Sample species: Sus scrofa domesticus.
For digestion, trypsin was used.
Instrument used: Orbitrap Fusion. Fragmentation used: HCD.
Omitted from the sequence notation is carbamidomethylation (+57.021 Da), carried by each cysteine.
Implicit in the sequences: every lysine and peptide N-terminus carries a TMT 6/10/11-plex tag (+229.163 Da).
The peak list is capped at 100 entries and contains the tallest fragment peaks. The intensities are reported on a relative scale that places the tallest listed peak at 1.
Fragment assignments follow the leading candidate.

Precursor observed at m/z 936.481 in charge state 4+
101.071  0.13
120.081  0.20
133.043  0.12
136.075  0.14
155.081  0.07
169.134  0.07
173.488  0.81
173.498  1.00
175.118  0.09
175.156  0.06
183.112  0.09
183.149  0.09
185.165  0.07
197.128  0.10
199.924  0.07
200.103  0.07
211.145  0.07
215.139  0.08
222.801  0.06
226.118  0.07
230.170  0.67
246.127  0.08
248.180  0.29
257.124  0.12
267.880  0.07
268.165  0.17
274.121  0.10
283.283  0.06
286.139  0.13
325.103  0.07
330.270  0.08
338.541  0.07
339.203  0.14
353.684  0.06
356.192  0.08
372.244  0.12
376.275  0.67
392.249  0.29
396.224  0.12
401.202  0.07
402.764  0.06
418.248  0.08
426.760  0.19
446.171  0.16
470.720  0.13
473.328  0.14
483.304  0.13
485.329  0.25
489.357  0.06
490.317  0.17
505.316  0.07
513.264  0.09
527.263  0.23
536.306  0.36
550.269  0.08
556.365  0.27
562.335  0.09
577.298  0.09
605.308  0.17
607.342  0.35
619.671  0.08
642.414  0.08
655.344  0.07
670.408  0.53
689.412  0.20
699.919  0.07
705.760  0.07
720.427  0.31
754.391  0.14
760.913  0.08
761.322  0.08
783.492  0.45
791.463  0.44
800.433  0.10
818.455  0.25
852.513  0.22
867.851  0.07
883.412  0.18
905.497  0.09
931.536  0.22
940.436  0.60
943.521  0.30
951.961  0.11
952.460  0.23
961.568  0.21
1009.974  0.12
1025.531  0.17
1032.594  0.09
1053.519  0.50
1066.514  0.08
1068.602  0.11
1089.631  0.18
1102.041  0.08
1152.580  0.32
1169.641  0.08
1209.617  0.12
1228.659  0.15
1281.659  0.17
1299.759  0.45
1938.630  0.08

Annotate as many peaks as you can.
376.275 = y1 +K | 490.317 = y2 +N | 689.412 = y4 +AQ | 818.455 = y5 +E | 931.536 = y6 +L | 1068.602 = y7 +H | 1169.641 = y8 +T | 951.961 = y15 2+ | 372.244 = b2 +AA | 485.329 = b3 +I | 556.365 = b4 +A | 670.408 = b5 +N | 783.492 = b6 +L | 943.521 = b7 +C | 1228.659 = b10 +IGD | 642.414 = a5 | 286.139 = int IGD | 401.202 = int TAID | 446.171 = int CIGD | 101.071 = Q immonium | 133.043 = C(cam) immonium | 230.170 = intact tag | 952.460 = y15 2+ isotope

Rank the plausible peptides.
AAIANLCIGDVITAIDGENTSNMTHLEAQNK [confident]

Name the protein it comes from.
PDZ and LIM domain 1 (PDLIM1, A0A8D1IC98), residues 210 to 240; number of other genes with the same peptide: 1.

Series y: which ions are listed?
y1, y2, y4, y5, y6, y7, y8 and y15.

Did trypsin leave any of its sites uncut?
Zero missed sites.

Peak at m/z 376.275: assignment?
The ion at m/z 376.275 is y1, corresponding to the last residue (K), charge 1+.